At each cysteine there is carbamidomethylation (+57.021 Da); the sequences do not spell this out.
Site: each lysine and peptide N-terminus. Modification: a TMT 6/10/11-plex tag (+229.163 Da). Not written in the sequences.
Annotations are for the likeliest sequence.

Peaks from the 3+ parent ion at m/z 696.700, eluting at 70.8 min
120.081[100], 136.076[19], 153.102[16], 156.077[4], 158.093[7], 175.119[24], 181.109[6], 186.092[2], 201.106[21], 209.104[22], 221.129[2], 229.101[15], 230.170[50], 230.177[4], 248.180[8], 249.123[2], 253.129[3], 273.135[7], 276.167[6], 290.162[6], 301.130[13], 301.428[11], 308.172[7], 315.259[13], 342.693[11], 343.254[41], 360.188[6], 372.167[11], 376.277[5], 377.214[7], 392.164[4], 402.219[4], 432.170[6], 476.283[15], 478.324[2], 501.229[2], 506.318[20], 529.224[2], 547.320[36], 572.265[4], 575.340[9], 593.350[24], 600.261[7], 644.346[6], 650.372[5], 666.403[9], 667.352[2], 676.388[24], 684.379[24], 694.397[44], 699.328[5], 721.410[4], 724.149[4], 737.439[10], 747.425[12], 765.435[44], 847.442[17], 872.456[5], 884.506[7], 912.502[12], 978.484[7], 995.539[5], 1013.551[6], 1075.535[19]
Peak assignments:
ion	m/z
y1 +R	175.119
y2 +T	276.167
y3 +T	377.214
y4 +V	476.283
y5 +A	547.320
y6 +H	684.379
y6++	342.693
y7 +Y	847.442
y8 +M	978.484
y9 +P	1075.535
b1 +I	343.254
b2 +Y	506.318
b3 +S	593.350
b4 +T	694.397
b5 +A	765.435
b6 +F	912.502
b7 +T	1013.551
y1-NH3	158.093
y3-NH3	360.188
y6-NH3	667.352
b3-H2O	575.340
b4-H2O	676.388
b5-H2O	747.425
b7-H2O	995.539
a1	315.259
a2	478.324
a4	666.403
a5	737.439
a6	884.506
int HA-CO	181.109
int PM-CO	201.106
int HA	209.104
int FT-CO	221.129
int PM	229.101
int FT	249.123
int YH-CO	273.135
int YH	301.130
int HAV	308.172
int YHA	372.167
int PMY	392.164
int MYH	432.170
int PMYH	529.224
int PMYHA	600.261
int PMYHAV	699.328
imm(F)	120.081
imm(Y)	136.076
intact tag	230.170
Hits: {"IYSTAFTPMYHAVTTR": 0.99}
Molecular formula: C93[13C]4H147N22[15N]O26S; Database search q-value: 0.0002; From protein: Glutathione reductase, mitochondrial (Gsr, P47791); Protein's organism: Mus musculus; Order not shown by the fragments: none

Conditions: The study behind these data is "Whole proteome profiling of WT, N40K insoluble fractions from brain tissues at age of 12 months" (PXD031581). The sample was prepared from Mus musculus. Experimental condition: run type: fraction series; material: hippocampus; time: 12 months of age; extract: RIPA-insoluble fraction (8 M urea, 2% SDS); tmt mix: wild type and N40K transgenic; fraction: 33. Proteolysis: trypsin. Mass spectrometer Q Exactive HF, fragmentation HCD.